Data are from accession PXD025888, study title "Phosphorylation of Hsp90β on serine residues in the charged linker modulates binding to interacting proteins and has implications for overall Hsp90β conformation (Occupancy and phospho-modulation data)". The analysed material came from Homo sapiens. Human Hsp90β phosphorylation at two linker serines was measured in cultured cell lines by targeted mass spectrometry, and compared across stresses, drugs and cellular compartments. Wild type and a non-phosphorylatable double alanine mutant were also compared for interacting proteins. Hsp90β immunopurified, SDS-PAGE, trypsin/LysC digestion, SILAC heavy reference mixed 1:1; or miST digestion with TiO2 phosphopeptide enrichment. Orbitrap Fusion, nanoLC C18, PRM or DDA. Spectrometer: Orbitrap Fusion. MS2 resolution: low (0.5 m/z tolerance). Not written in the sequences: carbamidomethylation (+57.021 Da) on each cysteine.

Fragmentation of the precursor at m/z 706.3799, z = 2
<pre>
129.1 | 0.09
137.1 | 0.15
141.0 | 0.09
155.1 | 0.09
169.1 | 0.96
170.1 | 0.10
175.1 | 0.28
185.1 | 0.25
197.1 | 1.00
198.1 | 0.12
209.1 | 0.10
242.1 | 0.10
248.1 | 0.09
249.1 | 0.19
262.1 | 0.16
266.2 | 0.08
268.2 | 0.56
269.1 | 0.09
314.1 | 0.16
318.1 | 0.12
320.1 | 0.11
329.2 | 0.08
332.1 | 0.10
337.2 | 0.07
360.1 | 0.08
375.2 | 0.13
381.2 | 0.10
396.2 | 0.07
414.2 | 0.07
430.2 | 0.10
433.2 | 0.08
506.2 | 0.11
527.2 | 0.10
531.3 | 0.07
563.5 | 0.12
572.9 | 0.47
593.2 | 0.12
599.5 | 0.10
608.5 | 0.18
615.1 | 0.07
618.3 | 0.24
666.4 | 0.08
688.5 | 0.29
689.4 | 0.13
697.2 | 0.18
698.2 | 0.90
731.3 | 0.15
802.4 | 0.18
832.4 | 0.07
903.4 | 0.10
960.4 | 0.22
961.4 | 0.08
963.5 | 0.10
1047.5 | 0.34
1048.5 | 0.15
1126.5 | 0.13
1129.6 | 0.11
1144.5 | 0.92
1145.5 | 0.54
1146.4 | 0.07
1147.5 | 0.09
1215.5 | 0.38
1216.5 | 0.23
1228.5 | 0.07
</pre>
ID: PVAPSGTALSTTSSK[Label:13C(6)15N(2)]
Confidence: 0.99
Modifications: a heavy SILAC label on K15
Theoretical neutral mass: 1410.7446 Da
Error: +0.5 ppm
Matched intensity: 67%
Cleavages seen: 13 of 14
Source protein: Nuclear pore complex protein Nup214 (NUP214, P35658)
Measured neutral mass: 1410.745 Da
Residues whose order the peaks leave open: P1-V2
What each peak is: 137.1: y1-H2O+ | 155.1: y1+ | 169.1: a2+ | 197.1: b2+ | 242.1: y2+ | 268.2: b3+ | 329.2: y3+ | 337.2: a4+ | 430.2: y4+ | 531.3: y5+ | 572.9: y12++ | 608.5: y13++ | 618.3: y6+ | 697.2: parent-H2O++ | 698.2: parent-NH3++ | 731.3: y7+ | 802.4: y8+ | 903.4: y9+ | 960.4: y10+ | 961.4: y10+ M+1 | 1047.5: y11+ | 1048.5: y11+ M+1 | 1126.5: y12-H2O+ | 1144.5: y12+ | 1145.5: y12+ M+1 | 1215.5: y13+ | 1216.5: y13+ M+1